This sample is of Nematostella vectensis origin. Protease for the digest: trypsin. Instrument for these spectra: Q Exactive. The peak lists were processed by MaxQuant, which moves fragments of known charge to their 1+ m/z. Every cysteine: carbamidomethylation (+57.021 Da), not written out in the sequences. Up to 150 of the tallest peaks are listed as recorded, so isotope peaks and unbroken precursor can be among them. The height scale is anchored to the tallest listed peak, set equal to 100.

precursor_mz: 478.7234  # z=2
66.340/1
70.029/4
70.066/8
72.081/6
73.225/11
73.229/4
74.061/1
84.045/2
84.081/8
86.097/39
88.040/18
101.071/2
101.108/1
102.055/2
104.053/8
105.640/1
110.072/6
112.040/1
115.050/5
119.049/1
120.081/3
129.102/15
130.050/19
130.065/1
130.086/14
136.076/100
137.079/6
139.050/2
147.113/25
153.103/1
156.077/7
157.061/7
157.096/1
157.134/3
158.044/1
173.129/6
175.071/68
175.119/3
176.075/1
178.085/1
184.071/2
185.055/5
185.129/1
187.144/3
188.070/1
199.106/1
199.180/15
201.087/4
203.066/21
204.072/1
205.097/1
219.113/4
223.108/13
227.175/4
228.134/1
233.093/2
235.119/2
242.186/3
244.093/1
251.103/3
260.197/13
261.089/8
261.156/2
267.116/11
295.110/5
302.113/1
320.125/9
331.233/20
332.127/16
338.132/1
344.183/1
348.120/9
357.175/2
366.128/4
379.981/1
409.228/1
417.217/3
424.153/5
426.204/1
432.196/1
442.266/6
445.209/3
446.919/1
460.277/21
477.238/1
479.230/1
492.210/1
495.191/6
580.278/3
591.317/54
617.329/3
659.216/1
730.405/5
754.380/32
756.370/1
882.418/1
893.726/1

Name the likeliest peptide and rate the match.
DSYMEALK (prob. 99%)

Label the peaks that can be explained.
147.113 = y1, 260.197 = y2, 331.233 = y3, 460.277 = y4, 591.317 = y5, 754.380 = y6, 203.066 = b2, 366.128 = b3, 129.102 = y1-H2O, 130.086 = y1-NH3, 242.186 = y2-H2O, 442.266 = y4-H2O, 185.055 = b2-H2O, 348.120 = b3-H2O, 88.040 = a1, 175.071 = a2, 338.132 = a3, 157.134 = internal AL-CO, 185.129 = internal AL, 201.087 = internal EA, 223.108 = internal SY-CO, 233.093 = internal ME-CO, 251.103 = internal SY, 261.089 = internal ME, 267.116 = internal YM-CO, 295.110 = internal YM, 332.127 = internal MEA, 424.153 = internal YME, 445.209 = internal MEAL, 495.191 = internal YMEA, 84.045 = imm(E-H2O), 84.081 = imm(K-NH3), 86.097 = imm(L/I), 101.108 = imm(K), 102.055 = imm(E), 104.053 = imm(M), 136.076 = imm(Y), 137.079 = imm(Y) iso1, 176.075 = a2 iso1, 204.072 = b2 iso1

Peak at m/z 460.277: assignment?
The signal at m/z 460.277 corresponds to y4, namely the last 4 residues (EALK), charge 1+.

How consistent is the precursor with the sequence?
Against the calculated m/z of 478.7233, the error is +0.2 ppm.

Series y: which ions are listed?
y1, y2, y3, y4, y5 and y6.